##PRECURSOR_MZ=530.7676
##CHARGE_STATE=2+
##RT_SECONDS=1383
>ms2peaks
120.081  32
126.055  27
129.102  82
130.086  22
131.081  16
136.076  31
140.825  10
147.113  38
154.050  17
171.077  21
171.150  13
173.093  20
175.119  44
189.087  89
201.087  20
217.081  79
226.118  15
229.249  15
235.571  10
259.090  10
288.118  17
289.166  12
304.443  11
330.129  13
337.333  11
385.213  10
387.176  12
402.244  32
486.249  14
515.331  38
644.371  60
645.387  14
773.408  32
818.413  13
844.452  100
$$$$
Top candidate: SEAEEILNR (prob. 0.99)
Modifications: none | Molecular formula: C43H73N13O18 | Monoisotopic mass: 1059.5197 Da | Mass error: +0.9 ppm | Matched intensity: 58% | Stretches of unproven order: S1-E2
Assigned peaks:
mz,ion
175.119,y1
289.166,y2
402.244,y3
515.331,y4
644.371,y5
773.408,y6
844.452,y7
217.081,b2
288.118,b3
385.213,y3-NH3
189.087,a2
173.093,int. EA-CO
201.087,int. EA
259.090,int. EE
330.129,int. EAE

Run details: Recorded for this sample: organism: Plasmodium falciparum. Digestion protease: trypsin. Precursors were fragmented using HCD.